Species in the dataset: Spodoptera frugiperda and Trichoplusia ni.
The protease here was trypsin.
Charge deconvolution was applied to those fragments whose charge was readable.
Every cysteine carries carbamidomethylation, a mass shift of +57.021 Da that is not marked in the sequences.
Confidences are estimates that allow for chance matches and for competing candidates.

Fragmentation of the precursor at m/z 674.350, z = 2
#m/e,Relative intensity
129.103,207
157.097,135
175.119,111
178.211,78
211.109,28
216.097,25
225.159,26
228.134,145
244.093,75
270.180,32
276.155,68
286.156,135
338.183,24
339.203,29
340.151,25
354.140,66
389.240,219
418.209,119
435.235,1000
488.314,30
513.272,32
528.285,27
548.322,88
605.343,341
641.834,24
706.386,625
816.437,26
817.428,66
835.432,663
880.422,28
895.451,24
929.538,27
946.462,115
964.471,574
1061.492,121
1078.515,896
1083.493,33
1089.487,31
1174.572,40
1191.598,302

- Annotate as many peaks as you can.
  [(175.12, "y1 +R"), (338.18, "y2 +Y"), (435.24, "y3 +P"), (548.32, "y4 +I"), (605.34, "y5 +G"), (706.39, "y6 +T"), (835.43, "y7 +E"), (964.47, "y8 +E"), (1078.52, "y9 +N"), (1191.60, "y10 +L"), (157.10, "b2 +GV"), (270.18, "b3 +L"), (513.27, "b5 +NE"), (418.21, "y3-NH3"), (817.43, "y7-H2O"), (946.46, "y8-H2O"), (1061.49, "y9-NH3"), (1174.57, "y10-NH3"), (895.45, "b9-H2O"), (129.10, "a2"), (216.10, "NE-CO internal"), (228.13, "LN internal"), (244.09, "NE internal")]

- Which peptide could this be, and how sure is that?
  #1 GVLNEETGIPYR (near certain, 99%)

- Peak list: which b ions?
  b2, b3 and b5.

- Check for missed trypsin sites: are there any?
  It has none.

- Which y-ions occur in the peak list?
  y1, y2, y3, y4, y5, y6, y7, y8, y9 and y10.